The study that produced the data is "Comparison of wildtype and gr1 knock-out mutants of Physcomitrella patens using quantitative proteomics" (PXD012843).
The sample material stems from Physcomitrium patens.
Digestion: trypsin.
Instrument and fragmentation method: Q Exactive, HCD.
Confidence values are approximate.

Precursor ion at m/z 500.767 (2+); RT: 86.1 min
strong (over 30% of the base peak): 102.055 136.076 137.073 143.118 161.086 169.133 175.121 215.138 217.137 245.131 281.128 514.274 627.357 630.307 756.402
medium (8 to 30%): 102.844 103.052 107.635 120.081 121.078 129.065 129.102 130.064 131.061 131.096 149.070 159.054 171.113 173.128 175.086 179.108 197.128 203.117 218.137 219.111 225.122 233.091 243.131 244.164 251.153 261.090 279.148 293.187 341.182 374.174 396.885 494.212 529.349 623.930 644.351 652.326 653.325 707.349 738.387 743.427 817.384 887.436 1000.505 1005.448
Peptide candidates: {"LMELPNQR": 0.99}
Molecular formula: C42H73N13O13S
Monoisotopic mass: 999.5172 Da
Explained intensity: 31%
Backbone bonds with an ion: 5 of 7
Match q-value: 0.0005
Neutral mass: 999.519 Da
Residues whose order the peaks leave open: P5-Q7
Peak assignments: 102.055 imm. E; 175.121 y1; 217.137 a2; 245.131 b2; 374.174 b3; 514.274 y4; 627.357 y5; 738.387 y6-H2O; 756.402 y6; 887.436 y7